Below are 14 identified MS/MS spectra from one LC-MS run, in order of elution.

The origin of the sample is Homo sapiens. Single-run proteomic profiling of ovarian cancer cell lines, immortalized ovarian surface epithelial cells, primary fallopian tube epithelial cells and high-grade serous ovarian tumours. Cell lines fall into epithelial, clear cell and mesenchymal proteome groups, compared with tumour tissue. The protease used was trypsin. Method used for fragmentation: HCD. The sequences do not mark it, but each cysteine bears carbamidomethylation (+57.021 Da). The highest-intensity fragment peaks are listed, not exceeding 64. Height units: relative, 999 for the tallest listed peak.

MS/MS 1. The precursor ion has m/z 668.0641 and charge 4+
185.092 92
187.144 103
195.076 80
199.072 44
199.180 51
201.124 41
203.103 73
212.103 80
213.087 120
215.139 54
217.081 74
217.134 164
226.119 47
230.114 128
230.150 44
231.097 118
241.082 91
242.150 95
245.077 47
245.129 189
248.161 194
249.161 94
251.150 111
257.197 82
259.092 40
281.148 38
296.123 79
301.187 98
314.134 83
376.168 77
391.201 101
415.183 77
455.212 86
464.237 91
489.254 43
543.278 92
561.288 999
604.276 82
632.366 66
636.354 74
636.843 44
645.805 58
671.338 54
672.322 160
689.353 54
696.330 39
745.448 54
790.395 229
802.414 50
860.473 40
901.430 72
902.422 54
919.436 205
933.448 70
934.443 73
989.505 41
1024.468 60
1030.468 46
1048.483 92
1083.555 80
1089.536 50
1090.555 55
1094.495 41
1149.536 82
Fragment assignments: internal PS at 185.092; internal DT-H2O at 199.072; internal TE-CO at 203.103; internal TQ-H2O at 212.103; internal TE-H2O at 213.087; internal DT at 217.081; internal PF-CO at 217.134; internal QP at 226.119; internal TQ at 230.114; y2-H2O at 230.150; internal TE at 231.097; internal EE-H2O at 241.082; internal DE at 245.077; internal PF at 245.129; y2 at 248.161; b2 at 257.197; internal EE at 259.092; y5++ at 281.148; internal PSE-H2O at 296.123; internal PSE at 314.134; internal PFM at 376.168; internal PSET at 415.183; y4 at 464.237; internal PFML at 489.254; y5-H2O at 543.278; y5 at 561.288; b5 at 632.366; b11++ at 645.805; y6-H2O at 671.338; y6-NH3 at 672.322; y6 at 689.353; b12++ at 696.330; b6 at 745.448; y7 at 790.395; b7 at 860.473; y8-H2O at 901.430; y8-NH3 at 902.422; y8 at 919.436; b8 at 989.505; y9-H2O at 1030.468; y9 at 1048.483; b19-NH3++ at 1094.495; y10 at 1149.536
Best candidate: KKPFMLDEEGDTQTEETQPSETK picked at isotope +1
How sure: 0.90
Not ruled out: none close
Residues whose order the peaks leave open: P3-M5, E9-D11, S20-E21, T22-K23

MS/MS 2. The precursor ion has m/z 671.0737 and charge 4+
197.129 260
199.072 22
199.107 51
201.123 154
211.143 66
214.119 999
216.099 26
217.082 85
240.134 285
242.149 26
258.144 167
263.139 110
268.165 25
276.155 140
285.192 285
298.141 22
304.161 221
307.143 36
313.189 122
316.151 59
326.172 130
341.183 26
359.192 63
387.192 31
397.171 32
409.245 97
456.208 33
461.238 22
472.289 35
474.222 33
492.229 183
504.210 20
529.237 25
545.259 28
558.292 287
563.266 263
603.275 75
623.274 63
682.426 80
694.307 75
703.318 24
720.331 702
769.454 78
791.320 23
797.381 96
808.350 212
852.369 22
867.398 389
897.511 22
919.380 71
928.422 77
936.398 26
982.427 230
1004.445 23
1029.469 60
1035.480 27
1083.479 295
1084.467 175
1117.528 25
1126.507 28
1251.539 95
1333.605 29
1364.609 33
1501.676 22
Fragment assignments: b3 at 214.119; internal AAV at 242.149; y2-H2O at 258.144; internal AVP at 268.165; y2 at 276.155; a4 at 285.192; internal SEV-H2O at 298.141; b4 at 313.189; internal SEV at 316.151; internal PVE at 326.172; y3-H2O at 387.192; y4-H2O at 474.222; y4 at 492.229; y5-H2O at 545.259; y5 at 563.266; y6 at 694.307; y7-NH3 at 791.320; y7 at 808.350; y8-NH3 at 919.380; y8 at 936.398; y9 at 1035.480; y11 at 1251.539; y12 at 1364.609; y13 at 1501.676
Best candidate: AAAVPVEFQEHHLSEVQNMASEEK picked at isotope +1
How sure: 0.90
Not ruled out: none close
Residues whose order the peaks leave open: P5-H11, S14-E15, S21-E22, E23-K24

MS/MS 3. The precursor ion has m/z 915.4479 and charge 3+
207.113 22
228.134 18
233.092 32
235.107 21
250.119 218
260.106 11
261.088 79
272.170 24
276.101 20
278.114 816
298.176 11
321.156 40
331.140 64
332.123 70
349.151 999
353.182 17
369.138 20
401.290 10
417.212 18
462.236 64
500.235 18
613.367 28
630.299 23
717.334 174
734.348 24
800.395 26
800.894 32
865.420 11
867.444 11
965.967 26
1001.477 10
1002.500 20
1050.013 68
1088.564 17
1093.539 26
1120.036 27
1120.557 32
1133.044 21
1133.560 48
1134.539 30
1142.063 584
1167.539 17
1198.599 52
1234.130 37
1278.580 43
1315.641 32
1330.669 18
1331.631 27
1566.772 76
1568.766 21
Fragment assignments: internal YA-CO at 207.113; internal YA at 235.107; a2 at 250.119; b2-H2O at 260.106; b2-NH3 at 261.088; y2 at 272.170; b2 at 278.114; internal LPS at 298.176; a3 at 321.156; b3-H2O at 331.140; b3-NH3 at 332.123; b3 at 349.151; internal PSPA at 353.182; b4 at 462.236; internal PATTE at 500.235; y5 at 630.299; y6 at 717.334; y15++ at 800.395; y15++ M+1 at 800.894; y18++ at 965.967; y19++ at 1001.477; y20++ at 1050.013; y21++ at 1093.539; y22-H2O++ at 1133.044; y22-NH3++ at 1133.560; y22++ at 1142.063; y10-NH3 at 1167.539; y23++ at 1198.599; y24++ at 1234.130; y25++ at 1315.641
Best candidate: NYALPSPATTEGGSLTPVRDSPCTPR
How sure: 0.90
Not ruled out: none close
Error: -0.6 ppm
Residues whose order the peaks leave open: T9-E11, G12-D20, P22-T24, P25-R26

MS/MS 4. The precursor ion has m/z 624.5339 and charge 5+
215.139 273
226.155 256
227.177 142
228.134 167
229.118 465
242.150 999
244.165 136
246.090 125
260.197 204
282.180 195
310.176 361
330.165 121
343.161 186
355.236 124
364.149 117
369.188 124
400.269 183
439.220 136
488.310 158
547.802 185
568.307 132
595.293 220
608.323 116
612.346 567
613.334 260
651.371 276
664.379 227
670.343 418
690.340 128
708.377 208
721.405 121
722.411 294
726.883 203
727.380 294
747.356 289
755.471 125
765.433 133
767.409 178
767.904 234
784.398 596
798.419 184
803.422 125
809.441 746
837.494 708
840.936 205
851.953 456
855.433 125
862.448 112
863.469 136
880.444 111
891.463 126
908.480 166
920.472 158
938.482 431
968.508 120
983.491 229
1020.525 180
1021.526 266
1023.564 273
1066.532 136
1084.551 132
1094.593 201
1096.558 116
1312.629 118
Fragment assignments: y2-H2O at 226.155; b3 at 242.150; y2 at 244.165; internal TLD at 330.165; internal DIN at 343.161; b4 at 355.236; internal PDR at 369.188; y3 at 400.269; y10++ at 547.802; b12-NH3++ at 568.307; y5 at 612.346; y12++ at 670.343; y13++ at 726.883; y13++ M+1 at 727.380; y14++ at 784.398; y7 at 837.494; y15++ at 840.936; y16++ at 891.463; b10 at 968.508; y9 at 1023.564; y10 at 1094.593
Best candidate: AAVLGEN[+0.9840]GRVLAGQTLDINMAGEPKPDRPK
How sure: 0.85
Not ruled out: none close
Error: +2.9 ppm
Residues whose order the peaks leave open: A1-V3, G5-V10, L11-Q14, N19-M20, G22-E23, P24-K25, P26-D27, P29-K30

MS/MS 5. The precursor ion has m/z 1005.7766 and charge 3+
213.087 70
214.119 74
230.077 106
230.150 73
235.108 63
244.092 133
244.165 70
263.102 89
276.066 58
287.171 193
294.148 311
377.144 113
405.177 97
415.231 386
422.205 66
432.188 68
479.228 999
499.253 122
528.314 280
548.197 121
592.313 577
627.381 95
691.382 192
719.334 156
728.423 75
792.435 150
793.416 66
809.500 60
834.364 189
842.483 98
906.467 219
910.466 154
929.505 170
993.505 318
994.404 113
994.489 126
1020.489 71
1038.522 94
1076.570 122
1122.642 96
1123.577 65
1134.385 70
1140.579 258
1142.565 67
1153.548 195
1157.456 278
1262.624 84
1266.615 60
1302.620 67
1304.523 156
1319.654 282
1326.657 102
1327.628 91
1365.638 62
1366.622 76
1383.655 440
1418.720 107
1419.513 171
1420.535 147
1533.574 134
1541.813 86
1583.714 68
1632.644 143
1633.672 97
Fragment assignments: internal PD at 213.087; internal NV at 214.119; internal DN at 230.077; y2-CH4SO at 230.150; internal FS at 235.108; internal GGE at 244.092; internal FD at 263.102; internal DC at 276.066; b3 at 287.171; y2 at 294.148; internal FDN at 377.144; y3-NH3 at 405.177; y4-CH4SO at 415.231; y3 at 422.205; y4 at 479.228; b5 at 499.253; y5-CH4SO at 528.314; internal PDGYD at 548.197; y5 at 592.313; y6-CH4SO at 627.381; y6 at 691.382; b7 at 719.334; y7 at 792.435; b8 at 834.364; y8 at 906.467; y9-CH4SO at 929.505; y9 at 993.505; b9 at 994.404; y10-CH4SO at 1076.570; y10 at 1140.579; b10 at 1157.456; b11 at 1304.523; y13-CH4SO at 1319.654; y12 at 1326.657; y13-H2O at 1365.638; y13-NH3 at 1366.622; y13 at 1383.655; y14-CH4SO at 1418.720; b13 at 1533.574; b14 at 1632.644
Best candidate: KASPDGYDCYFDNVGGEFSNTVIGQM[+15.9949]K
How sure: 0.99
Not ruled out: none close
Error: +0.6 ppm
Residues whose order the peaks leave open: K1-S3, P4-D5, G6-Y7, D12-N13, G16-E17, M26-K27

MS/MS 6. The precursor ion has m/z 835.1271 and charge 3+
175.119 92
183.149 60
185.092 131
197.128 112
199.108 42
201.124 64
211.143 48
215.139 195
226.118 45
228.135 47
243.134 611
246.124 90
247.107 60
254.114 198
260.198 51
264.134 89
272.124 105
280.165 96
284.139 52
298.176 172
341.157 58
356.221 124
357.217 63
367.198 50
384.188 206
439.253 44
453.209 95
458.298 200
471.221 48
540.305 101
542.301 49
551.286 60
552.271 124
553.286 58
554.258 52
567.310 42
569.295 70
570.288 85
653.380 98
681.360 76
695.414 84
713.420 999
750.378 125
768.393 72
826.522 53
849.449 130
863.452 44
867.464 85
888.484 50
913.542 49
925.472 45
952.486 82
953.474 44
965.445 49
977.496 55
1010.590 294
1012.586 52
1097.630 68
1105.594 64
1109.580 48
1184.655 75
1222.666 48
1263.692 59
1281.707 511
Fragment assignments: internal IP-CO at 183.149; internal PS at 185.092; internal PV at 197.128; internal TP at 199.108; internal VT at 201.124; internal IP at 211.143; a2 at 215.139; b2 at 243.134; internal PSS-H2O at 254.114; y2 at 260.198; internal PSS at 272.124; internal PVT-H2O at 280.165; internal PVT at 298.176; b3 at 356.221; y7++ at 357.217; internal PTGQ at 384.188; internal EIPV at 439.253; y4 at 458.298; internal PTGQS at 471.221; y11-H2O++ at 540.305; internal PSSPSI at 569.295; internal PTGQSV at 570.288; b6 at 653.380; y7-H2O at 695.414; y7 at 713.420; y9 at 913.542; y10 at 1010.590; y11 at 1097.630; b11-H2O at 1105.594; y12 at 1184.655; b12 at 1222.666; y13-H2O at 1263.692; y13 at 1281.707
Best candidate: IEIPVTPTGQSVPSSPSIPGTPTLK
How sure: 0.90
Not ruled out: none close
Error: +0.5 ppm
Residues whose order the peaks leave open: I1-E2, P4-T6, P7-V12, S17-I18, P19-T21, P22-T23, L24-K25

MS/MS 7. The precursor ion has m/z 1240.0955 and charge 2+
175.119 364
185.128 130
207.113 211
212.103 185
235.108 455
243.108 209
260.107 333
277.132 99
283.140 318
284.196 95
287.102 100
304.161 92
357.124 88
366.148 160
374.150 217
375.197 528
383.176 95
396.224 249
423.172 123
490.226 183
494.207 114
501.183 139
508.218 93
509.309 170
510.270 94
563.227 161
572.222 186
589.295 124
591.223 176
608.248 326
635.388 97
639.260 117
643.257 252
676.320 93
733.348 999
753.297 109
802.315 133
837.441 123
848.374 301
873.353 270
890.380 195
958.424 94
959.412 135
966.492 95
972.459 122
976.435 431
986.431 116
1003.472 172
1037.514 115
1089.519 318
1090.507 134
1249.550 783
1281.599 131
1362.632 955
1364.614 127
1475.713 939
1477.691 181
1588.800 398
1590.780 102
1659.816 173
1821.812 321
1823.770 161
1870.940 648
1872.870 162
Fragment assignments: y1 at 175.119; internal AI at 185.128; a2 at 207.113; internal NP at 212.103; b2 at 235.108; internal QN at 243.108; internal MQ at 260.107; internal PNA at 283.140; y2 at 304.161; b3 at 366.148; internal MQN at 374.150; y3 at 375.197; internal PNAI at 396.224; internal YMQ at 423.172; y4 at 490.226; b4 at 494.207; internal PNAII at 509.309; y5 at 589.295; b5-NH3 at 591.223; b5 at 608.248; y6 at 676.320; y7 at 733.348; b7-NH3 at 802.315; y8 at 848.374; b8-NH3 at 873.353; b8 at 890.380; y9-H2O at 958.424; y9-NH3 at 959.412; y9 at 976.435; b9-NH3 at 986.431; b9 at 1003.472; y10 at 1089.519; y11 at 1249.550; y12 at 1362.632; y13 at 1475.713; y14 at 1588.800; y17 at 1870.940; b17-NH3 at 1872.870
Best candidate: AYMQNPNAIILCIQDGSVDAER picked at isotope +1
How sure: 0.90
Not ruled out: none close
Residues whose order the peaks leave open: A1-Y2, P6-A8

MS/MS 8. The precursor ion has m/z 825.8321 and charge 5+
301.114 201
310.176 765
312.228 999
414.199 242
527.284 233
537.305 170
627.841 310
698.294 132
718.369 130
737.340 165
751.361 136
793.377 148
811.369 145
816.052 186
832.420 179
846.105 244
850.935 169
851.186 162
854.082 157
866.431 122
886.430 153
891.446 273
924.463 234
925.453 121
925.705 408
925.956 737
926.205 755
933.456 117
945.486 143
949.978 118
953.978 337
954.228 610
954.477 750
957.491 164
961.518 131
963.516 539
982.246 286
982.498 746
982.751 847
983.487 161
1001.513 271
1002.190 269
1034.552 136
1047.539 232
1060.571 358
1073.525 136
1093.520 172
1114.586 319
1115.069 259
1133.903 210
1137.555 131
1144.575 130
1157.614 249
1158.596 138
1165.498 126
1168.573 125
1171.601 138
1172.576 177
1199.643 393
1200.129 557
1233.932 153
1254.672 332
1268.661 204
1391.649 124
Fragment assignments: internal GQD at 301.114; y2 at 310.176; b3 at 312.228; internal LGQD at 414.199; y4 at 537.305; y11++ at 627.841; b14-NH3++ at 751.361; b25+++ at 924.463; y8-H2O at 945.486; b26+++ at 957.491; y8 at 963.516; y26+++ at 982.498; y27+++ at 1001.513; y18++ at 1034.552; y9 at 1060.571; b20-H2O++ at 1093.520; y19++ at 1114.586; y30+++ at 1133.903; b21-NH3++ at 1137.555; y10 at 1157.614; y21++ at 1199.643; y33+++ at 1233.932; y11 at 1254.672
Best candidate: VVILGQDPYHGPNQAHGLCFSVQRPVPPPPSLENIYK picked at isotope +1
How sure: 0.85
Not ruled out: none close
Residues whose order the peaks leave open: V1-I3, G5-D7, P8-H10, P12-H16, G17-L18, F20-P25, P30-E33, N34-I35, Y36-K37

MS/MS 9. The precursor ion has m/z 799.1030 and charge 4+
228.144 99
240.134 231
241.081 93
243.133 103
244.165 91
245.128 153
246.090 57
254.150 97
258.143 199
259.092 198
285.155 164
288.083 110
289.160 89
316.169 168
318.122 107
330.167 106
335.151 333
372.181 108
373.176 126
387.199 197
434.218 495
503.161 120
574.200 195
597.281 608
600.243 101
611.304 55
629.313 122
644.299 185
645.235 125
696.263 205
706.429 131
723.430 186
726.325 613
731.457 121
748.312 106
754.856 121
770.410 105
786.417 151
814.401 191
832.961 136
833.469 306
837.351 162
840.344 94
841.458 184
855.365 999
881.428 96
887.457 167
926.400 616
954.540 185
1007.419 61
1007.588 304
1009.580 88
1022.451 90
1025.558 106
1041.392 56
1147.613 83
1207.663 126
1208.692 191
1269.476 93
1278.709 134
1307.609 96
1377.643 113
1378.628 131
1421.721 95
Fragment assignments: b3 at 285.155; y2-NH3 at 318.122; y2 at 335.151; b4 at 372.181; y3 at 434.218; y4 at 597.281; b6-NH3 at 600.243; y5 at 726.325; b7 at 748.312; y6-H2O at 837.351; y6 at 855.365; y7 at 926.400; b12 at 1269.476
Best candidate: VGQSMNMGSDFDVFAHITNNTAEEYVCR picked at isotope +1
How sure: 0.90
Not ruled out: none close
Residues whose order the peaks leave open: V1-Q3, M5-M7, G8-D12, V13-T21, C27-R28

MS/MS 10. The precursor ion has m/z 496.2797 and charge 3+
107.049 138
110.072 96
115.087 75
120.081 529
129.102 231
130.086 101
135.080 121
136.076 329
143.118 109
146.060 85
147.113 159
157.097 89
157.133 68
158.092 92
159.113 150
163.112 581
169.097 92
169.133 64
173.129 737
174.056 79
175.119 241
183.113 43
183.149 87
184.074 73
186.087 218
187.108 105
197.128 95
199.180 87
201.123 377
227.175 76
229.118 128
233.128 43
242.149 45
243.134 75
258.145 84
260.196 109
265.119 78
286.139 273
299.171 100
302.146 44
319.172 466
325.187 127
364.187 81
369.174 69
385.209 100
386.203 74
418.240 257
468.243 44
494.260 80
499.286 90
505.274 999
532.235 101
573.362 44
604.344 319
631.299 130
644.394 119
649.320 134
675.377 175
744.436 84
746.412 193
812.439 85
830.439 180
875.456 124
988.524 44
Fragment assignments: internal VG-CO at 129.102; internal VG at 157.097; y1-NH3 at 158.092; internal VS-CO at 159.113; internal VS-H2O at 169.097; a2 at 173.129; y1 at 175.119; b2-H2O at 183.113; internal GQ at 186.087; internal VS at 187.108; internal IL-CO at 199.180; b2 at 201.123; internal IL at 227.175; internal QI at 242.149; internal LE at 243.134; b3 at 258.145; internal LGQ at 299.171; y3-NH3 at 302.146; y3 at 319.172; b4-NH3 at 369.174; internal LEAA at 385.209; b4 at 386.203; y4 at 418.240; b5 at 499.286; y5 at 505.274; y6 at 604.344; y7 at 675.377; y8 at 746.412; y9 at 875.456
Best candidate: SLGQILEAAVSVGSR
How sure: 0.99
Not ruled out: none close
Error: +1.5 ppm
Residues whose order the peaks leave open: S1-L2, G13-S14

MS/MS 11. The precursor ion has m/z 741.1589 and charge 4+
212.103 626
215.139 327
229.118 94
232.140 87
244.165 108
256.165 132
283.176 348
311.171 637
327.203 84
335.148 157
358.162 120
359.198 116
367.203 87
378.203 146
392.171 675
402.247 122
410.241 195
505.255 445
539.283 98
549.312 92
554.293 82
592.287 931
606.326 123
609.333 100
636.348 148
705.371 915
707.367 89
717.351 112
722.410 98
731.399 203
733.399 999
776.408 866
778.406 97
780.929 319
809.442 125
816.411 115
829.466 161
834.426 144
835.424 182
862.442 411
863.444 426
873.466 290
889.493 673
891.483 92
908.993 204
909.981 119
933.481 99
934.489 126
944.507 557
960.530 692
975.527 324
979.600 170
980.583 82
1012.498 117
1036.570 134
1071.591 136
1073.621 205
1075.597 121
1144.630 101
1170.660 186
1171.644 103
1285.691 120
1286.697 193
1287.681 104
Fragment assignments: internal TL at 215.139; internal AAI at 256.165; internal AAIA at 327.203; y2 at 335.148; y3 at 392.171; y4 at 505.255; y5 at 592.287; b19+++ at 606.326; y6 at 705.371; b15++ at 731.399; y7 at 776.408; b16++ at 780.929; b17++ at 809.442; b18++ at 873.466; y8 at 889.493; b19++ at 908.993; b20++ at 944.507; y9 at 960.530; b9 at 979.600; b22++ at 1036.570; y10 at 1073.621
Best candidate: VRPGETLLIHSGSGGVGQAAIAIALSLGCR picked at isotope +1
How sure: 0.90
Not ruled out: none close
Residues whose order the peaks leave open: V1-I9, H10-G15, C29-R30

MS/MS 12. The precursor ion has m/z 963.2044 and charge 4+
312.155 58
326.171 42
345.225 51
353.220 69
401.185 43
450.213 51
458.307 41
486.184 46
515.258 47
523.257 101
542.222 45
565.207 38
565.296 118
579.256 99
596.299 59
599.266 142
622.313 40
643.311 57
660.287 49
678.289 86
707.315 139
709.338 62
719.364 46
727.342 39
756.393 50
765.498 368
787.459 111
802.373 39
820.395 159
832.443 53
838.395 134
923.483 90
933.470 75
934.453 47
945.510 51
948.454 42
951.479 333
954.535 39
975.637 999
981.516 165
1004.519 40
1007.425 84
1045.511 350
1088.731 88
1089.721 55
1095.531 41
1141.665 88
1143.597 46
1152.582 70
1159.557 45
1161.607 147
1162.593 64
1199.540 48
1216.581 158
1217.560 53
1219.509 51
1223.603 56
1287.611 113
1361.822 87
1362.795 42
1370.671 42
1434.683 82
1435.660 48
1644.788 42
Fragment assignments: internal PDL at 326.171; y3 at 450.213; y4-CH4SO at 515.258; y8++ at 523.257; b5 at 565.207; y4 at 579.256; internal PQLQE at 596.299; b6-H2O at 660.287; b6 at 678.289; y5 at 707.315; y12-NH3++ at 709.338; y6-H2O at 802.373; y6 at 820.395; y7 at 948.454; y8-CH4SO at 981.516; b9 at 1007.425; y8 at 1045.511; y10-CH4SO at 1152.582; y9 at 1159.557; y10-NH3 at 1199.540; y10 at 1216.581; b11 at 1219.509; y11 at 1287.611; y12 at 1434.683; y14 at 1644.788
Best candidate: SMMQSLSQNPDLAAQMMLNNPLFAGNPQLQEQM[+15.9949]R
How sure: 0.90
Not ruled out: none close
Error: +2.8 ppm
Residues whose order the peaks leave open: S1-S5, S7-N9, P10-D11, L12-N20, P21-L22, Q32-R34

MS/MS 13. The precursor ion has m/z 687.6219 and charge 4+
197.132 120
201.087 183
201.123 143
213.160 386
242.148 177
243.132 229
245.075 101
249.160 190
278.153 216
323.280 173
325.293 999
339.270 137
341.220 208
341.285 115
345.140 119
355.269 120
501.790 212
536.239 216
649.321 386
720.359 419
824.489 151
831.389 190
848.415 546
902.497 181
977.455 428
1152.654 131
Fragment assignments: b2 at 213.160; internal LQ at 242.148; internal LE at 243.132; y2 at 278.153; b3 at 341.220; internal QTD at 345.140; y4 at 536.239; y5 at 649.321; y6 at 720.359; y7-NH3 at 831.389; y7 at 848.415; y8 at 977.455
Best candidate: VLQTDPATLLHLVQQLEQALEEMK
How sure: 0.90
Not ruled out: none close
Error: +0.4 ppm
Residues whose order the peaks leave open: V1-L2, T4-L16, M23-K24

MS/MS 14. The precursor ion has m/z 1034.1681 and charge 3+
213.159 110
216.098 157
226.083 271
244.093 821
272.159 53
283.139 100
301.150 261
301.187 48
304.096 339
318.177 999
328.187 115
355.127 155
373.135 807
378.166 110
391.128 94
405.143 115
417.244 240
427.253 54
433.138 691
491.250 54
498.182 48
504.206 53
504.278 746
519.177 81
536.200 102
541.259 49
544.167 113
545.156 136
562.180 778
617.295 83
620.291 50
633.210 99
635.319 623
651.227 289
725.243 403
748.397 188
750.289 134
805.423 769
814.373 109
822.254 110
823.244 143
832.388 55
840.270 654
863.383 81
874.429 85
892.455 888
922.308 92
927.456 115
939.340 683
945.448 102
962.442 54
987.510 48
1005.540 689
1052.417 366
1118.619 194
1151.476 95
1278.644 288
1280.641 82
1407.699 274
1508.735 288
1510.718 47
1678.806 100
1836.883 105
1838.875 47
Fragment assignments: internal VI at 213.159; internal GTG at 216.098; internal NE-H2O at 226.083; internal NE at 244.093; internal LGT at 272.159; y3-NH3 at 301.150; b2 at 304.096; y3 at 318.177; internal DVI at 328.187; internal NEE-H2O at 355.127; internal NEE at 373.135; internal YDV at 378.166; internal TEC at 391.128; a3 at 405.143; y4 at 417.244; internal DVIV at 427.253; b3 at 433.138; internal YDVI at 491.250; b4-CH4SO at 498.182; y5 at 504.278; internal NEEY at 536.200; b4-H2O at 544.167; b4-NH3 at 545.156; b4 at 562.180; y6 at 635.319; b5 at 725.243; y7 at 748.397; y8 at 805.423; b6-H2O at 822.254; b6-NH3 at 823.244; b6 at 840.270; y9 at 892.455; b7-NH3 at 922.308; b7 at 939.340; y10 at 1005.540; b8 at 1052.417; y11 at 1118.619; b9 at 1151.476; y12 at 1278.644; y13 at 1407.699; y14 at 1508.735
Best candidate: [+42.0106]-M[+15.9949]NEEYDVIVLGTGLTECILSGIMSVNGK
How sure: 0.99
Not ruled out: none close
Error: +0.3 ppm
Residues whose order the peaks leave open: M1-N2, L10-L14, N26-K28